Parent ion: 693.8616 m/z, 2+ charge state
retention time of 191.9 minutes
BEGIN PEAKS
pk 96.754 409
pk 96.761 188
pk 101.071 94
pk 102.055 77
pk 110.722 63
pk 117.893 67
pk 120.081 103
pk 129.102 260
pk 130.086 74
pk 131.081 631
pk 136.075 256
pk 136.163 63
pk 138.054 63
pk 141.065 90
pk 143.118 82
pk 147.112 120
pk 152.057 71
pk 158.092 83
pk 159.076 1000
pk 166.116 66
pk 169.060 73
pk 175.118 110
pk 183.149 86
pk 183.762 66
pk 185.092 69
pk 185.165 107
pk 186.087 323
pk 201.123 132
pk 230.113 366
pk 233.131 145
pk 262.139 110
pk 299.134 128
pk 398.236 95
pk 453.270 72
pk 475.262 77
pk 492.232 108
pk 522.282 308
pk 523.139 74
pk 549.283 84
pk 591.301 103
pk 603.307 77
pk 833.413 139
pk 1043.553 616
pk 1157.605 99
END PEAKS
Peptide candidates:
1. SAANPIEIVTEDK (prob. 0.99)
Modifications: none; Explained intensity: 63%; Backbone bonds with an ion: 8 of 12; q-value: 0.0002; From protein: Lupus La protein (TRIADDRAFT_54211, B3RRE9); Order not shown by the fragments: S1-A2, P5-I6, E7-I8, T10-E11
Ion assignments: 147.112 is y1 +K, 262.139 is y2 +D, 492.232 is y4 +TE, 591.301 is y5 +V, 833.413 is y7 +EI, 1043.553 is y9 +PI, 522.282 is y9++, 1157.605 is y10 +N, 159.076 is b2 +SA, 230.113 is b3 +A, 129.102 is y1-H2O, 130.086 is y1-NH3, 141.065 is b2-H2O, 131.081 is a2, 158.092 is int AN-CO, 186.087 is int AN, 201.123 is int VT, 453.270 is int PIEI, 102.055 is imm(E)

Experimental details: The specimen is from Trichoplax sp. H2. Sample details: material: whole animals. For digestion, trypsin was used. Recorded with HCD fragmentation (instrument: Q Exactive).